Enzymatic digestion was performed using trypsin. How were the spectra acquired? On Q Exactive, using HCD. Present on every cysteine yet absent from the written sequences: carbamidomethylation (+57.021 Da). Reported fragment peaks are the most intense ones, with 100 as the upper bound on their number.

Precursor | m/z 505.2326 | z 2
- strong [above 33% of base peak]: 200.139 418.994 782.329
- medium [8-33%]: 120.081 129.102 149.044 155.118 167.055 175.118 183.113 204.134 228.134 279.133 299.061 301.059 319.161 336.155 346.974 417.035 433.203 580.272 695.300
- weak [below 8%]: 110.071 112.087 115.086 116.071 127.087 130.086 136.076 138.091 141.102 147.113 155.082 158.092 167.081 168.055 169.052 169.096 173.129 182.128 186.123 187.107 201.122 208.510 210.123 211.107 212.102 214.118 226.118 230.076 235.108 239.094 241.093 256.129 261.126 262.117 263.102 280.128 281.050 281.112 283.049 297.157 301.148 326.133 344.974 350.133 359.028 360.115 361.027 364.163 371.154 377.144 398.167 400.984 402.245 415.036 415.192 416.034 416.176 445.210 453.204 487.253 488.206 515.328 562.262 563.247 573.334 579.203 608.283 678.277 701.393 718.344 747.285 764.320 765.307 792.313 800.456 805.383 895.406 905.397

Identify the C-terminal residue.
Lysine, symbol K.

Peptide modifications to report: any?
No.

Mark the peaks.
y(1) +K (147.113) | y(2) +G (204.134) | y(3) +D (319.161) | y(4) +N (433.203) | y(5) +F (580.272) | y(6) +D (695.300) | y(7) +S (782.329) | y(8) +L (895.406) | b(2) +NL (228.134) | y(1)-H2O (129.102) | y(1)-NH3 (130.086) | y(2)-H2O (186.123) | y(2)-NH3 (187.107) | y(3)-H2O (301.148) | y(4)-H2O (415.192) | y(4)-NH3 (416.176) | y(5)-H2O (562.262) | y(5)-NH3 (563.247) | y(6)-NH3 (678.277) | y(7)-H2O (764.320) | y(7)-NH3 (765.307) | b(2)-H2O (210.123) | b(2)-NH3 (211.107) | b(3)-H2O (297.157) | a(2) (200.139) | internal-LS-CO (173.129) | internal-LS-H2O (183.113) | internal-LS (201.122) | internal-ND (230.076) | internal-DF-CO (235.108) | internal-FN (262.117) | internal-DF (263.102) | internal-SDF (350.133) | internal-DFN (377.144) | Imm-F (120.081)

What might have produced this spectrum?
NLSDFNDGK
Chance of being right: 0.99
Could also be: none

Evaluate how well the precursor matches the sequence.
Theory gives m/z 505.2329; the error is then -0.6 ppm.

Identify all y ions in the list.
y1, y2, y3, y4, y5, y6, y7 and y8.

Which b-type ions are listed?
b2.

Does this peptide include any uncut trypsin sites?
There are none.